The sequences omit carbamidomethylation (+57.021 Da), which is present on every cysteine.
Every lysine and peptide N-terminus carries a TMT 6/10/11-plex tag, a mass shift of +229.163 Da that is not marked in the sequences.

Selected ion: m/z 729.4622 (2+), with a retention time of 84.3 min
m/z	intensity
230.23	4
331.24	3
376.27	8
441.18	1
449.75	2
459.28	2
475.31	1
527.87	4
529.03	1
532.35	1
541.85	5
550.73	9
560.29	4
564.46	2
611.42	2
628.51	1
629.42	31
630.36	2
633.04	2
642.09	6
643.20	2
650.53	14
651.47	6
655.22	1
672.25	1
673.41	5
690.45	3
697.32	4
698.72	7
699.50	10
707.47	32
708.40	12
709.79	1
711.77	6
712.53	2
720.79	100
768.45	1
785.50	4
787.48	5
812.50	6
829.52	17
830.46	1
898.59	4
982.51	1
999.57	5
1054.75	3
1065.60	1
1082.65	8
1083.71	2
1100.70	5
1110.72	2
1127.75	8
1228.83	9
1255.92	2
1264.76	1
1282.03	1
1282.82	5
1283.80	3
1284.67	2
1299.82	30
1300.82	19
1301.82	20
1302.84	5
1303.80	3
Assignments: 720.79 (parent-18^2); 629.42 (y4); 829.52 (b5); 1082.65 (b8); 376.27 (y1); 1127.75 (y8); 812.50 (b5-17); 673.41 (b4); 999.57 (y7); 541.85 (b8^2); 560.29 (b3); 785.50 (y5); 1054.75 (a8); 331.24 (b1); 611.42 (y4-18); 1110.72 (y8-17); 459.28 (b2); 630.36 (y4 M+1); 1083.71 (b8 M+1); 830.46 (b5 M+1); 475.31 (y2)
Call: TQTLRPGVK
Estimated confidence: near certain
Next best: n/a
Intensity explained: 46% | Cleavages seen: 7 of 8 | Peptide ends: one end was not made by the enzyme

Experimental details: Sample origin: Rattus norvegicus. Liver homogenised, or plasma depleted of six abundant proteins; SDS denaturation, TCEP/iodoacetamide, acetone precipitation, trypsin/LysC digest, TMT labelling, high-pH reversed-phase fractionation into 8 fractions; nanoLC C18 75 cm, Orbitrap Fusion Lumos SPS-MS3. Sample details: strain: Han Wistar (RjHan:WI); time: 12 weeks on diet; diet: CDAA and CSAA animals mixed in one TMT plex. The sample was digested using trypsin. Fragment spectra were generated by CID and measured on Orbitrap Fusion Lumos. MS2 resolution: low (0.5 m/z tolerance).